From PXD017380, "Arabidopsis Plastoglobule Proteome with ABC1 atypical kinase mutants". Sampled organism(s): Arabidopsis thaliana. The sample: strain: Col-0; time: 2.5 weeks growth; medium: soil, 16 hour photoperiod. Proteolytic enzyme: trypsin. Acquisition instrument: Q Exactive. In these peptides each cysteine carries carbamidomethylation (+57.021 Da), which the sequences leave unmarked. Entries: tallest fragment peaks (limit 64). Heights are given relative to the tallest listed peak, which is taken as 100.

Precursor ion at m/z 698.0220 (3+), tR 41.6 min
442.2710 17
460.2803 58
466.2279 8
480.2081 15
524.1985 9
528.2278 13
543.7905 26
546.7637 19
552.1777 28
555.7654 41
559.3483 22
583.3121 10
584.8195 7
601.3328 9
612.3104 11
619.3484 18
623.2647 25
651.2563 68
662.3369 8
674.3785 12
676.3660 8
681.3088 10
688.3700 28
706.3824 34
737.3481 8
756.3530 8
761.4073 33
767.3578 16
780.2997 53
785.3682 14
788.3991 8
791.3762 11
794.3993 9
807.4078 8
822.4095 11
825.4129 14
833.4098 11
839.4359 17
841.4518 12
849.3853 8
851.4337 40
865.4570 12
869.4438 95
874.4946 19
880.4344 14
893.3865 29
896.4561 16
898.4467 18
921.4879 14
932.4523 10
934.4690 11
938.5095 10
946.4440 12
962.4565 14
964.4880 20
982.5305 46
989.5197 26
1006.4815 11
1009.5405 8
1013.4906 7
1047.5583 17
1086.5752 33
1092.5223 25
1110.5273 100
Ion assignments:
460.2803	y4
559.3483	y5 +V
674.3785	y6 +D
761.4073	y7 +S
874.4946	y8 +L
1013.4906	y9 +D[+23.9581]
1110.5273	y10 +P
555.7654	y10^2+
612.3104	y11^2+ +L
737.3481	y13^2+ +SY
619.3484	b5
706.3824	b6 +S
869.4438	b7 +Y
982.5305	b8 +L
767.3578	b13^2+
442.2710	y4-18
1092.5223	y10-18
546.7637	y10-18^2+
601.3328	b5-18
688.3700	b6-18
851.4337	b7-18
964.4880	b17-18^2+
841.4518	a7
651.2563	int(PD[+23.9581]LSDV)
Best hit: KFETLSYLPDLSDVELAK and an aluminium ion in place of three protons (+23.958 Da), position not fixed by the fragments
Estimated confidence: highly likely
Neutral mass: 2091.044 Da